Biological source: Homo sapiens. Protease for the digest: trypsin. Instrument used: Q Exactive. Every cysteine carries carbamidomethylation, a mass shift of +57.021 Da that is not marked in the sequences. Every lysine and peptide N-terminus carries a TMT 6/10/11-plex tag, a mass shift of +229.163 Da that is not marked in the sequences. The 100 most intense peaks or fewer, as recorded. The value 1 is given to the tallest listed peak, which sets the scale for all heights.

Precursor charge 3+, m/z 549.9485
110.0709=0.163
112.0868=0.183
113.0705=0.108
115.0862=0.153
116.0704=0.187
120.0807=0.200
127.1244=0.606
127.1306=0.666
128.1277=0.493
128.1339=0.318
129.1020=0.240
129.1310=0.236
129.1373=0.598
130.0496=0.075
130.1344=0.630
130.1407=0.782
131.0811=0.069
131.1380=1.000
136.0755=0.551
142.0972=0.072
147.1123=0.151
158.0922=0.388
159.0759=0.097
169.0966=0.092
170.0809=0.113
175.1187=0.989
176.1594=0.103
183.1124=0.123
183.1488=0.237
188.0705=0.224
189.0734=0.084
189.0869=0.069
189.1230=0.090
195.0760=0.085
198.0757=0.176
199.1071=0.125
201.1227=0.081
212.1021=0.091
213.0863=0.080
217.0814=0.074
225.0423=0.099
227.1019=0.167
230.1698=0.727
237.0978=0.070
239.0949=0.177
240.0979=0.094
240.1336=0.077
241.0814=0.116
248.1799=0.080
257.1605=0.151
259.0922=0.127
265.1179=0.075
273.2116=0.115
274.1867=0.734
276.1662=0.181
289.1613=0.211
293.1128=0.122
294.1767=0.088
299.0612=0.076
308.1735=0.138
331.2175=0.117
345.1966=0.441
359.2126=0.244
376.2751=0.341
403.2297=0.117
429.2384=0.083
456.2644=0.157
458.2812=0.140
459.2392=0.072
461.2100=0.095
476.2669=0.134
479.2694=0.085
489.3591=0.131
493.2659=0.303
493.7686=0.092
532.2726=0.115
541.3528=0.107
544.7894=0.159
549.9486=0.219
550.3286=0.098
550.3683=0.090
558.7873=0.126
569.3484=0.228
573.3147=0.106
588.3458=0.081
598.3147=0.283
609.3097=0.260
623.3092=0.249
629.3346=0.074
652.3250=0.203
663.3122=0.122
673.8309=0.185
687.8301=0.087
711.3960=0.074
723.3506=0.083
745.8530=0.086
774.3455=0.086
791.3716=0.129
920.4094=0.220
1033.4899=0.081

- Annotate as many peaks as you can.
  imm. R-NH3 112.0868, reporter 127.1244, reporter 127.1306, reporter 128.1277, reporter 128.1339, reporter 129.1310, reporter 129.1373, reporter 130.1344, reporter 130.1407, reporter 131.1380, y1-NH3 158.0922, y1 175.1187, cleaved tag 230.1698, y2-NH3 257.1605, y2 274.1867, b3++ 308.1735, b1 345.1966, y3 403.2297, b5++ 429.2384, b2 459.2392, b6++ 493.2659, b6++ isotope 493.7686, y4 532.2726, precursor+++ 549.9486, b7++ 558.7873, b3-NH3 598.3147, b8++ 623.3092, y10++ 652.3250, y5 663.3122, b9++ 687.8301, b4-NH3 711.3960, y6-NH3 774.3455, y6 791.3716, y7 920.4094, y8 1033.4899

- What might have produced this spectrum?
    DNRIEQMEEVR (confidence 99%)